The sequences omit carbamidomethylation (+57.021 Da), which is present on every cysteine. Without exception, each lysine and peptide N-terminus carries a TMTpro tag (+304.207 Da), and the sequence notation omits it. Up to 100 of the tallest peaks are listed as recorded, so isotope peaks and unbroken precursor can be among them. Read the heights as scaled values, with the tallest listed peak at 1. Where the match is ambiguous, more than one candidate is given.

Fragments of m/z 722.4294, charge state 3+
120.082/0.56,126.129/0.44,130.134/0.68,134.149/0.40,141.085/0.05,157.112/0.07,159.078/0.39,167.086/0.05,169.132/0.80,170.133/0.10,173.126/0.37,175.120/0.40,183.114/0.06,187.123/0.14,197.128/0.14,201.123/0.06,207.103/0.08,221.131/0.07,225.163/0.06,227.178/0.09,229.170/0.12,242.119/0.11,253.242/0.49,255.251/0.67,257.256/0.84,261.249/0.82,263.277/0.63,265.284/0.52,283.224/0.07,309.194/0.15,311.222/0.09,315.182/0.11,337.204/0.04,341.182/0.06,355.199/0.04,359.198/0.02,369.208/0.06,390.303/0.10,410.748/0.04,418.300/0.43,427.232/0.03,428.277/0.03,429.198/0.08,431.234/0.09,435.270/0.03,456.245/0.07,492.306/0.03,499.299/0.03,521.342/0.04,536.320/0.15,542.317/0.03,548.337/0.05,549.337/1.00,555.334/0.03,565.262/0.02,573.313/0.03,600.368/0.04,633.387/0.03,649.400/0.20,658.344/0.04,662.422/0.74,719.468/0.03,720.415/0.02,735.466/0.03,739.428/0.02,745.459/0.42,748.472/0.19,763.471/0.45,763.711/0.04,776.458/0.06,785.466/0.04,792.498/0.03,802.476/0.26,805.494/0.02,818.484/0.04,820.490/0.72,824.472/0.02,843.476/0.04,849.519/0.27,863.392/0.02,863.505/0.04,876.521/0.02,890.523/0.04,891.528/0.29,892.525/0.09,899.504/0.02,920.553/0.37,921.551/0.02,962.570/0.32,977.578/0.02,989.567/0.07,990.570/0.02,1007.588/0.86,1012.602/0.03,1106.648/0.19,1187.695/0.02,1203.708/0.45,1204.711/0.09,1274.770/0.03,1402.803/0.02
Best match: LMITGAAPVSATVLTFLR
Probability correct: 0.99
Modifications: only the fixed ones; Chemical formula: C93[13C]7H170N22[15N]2O26S; Calculated mass: 2164.2614 Da; Precursor mass error: +2.3 ppm; Matched intensity: 63%; Bond coverage: 16 of 17; Neutral mass: 2164.266 Da
Fragment assignments: b2 = 549.337, y9 = 1007.588, internal PV-CO = 169.132, b3 = 662.422, b5 = 820.490, reporter ion = 130.134, immonium F = 120.082, b4 = 763.471, y11 = 1203.708, reporter ion = 126.129, b1 = 418.300, b4-H2O = 745.459, reporter ion = 134.149, y1 = 175.120, internal TG = 159.078, y8 = 920.553, b7 = 962.570, b6 = 891.528, y7 = 849.519, b5-H2O = 802.476, y5 = 649.400, y6 = 748.472, y10 = 1106.648, y4 = 536.320, internal PV = 197.128, a1 = 390.303, y11 13C = 1204.711, b6 13C = 892.525, internal PVSAT = 456.245, y9-H2O = 989.567, internal TV-H2O = 183.114, internal TV = 201.123, internal APVS = 355.199, a2 = 521.342, y3 = 435.270, a5 = 792.498, y9-H2O 13C = 990.570, y14 = 1402.803, y8 13C = 921.551

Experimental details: Organism of origin: Cricetulus griseus. Proteolysis was carried out with trypsin. Measurements were performed with timsTOF Pro as the instrument.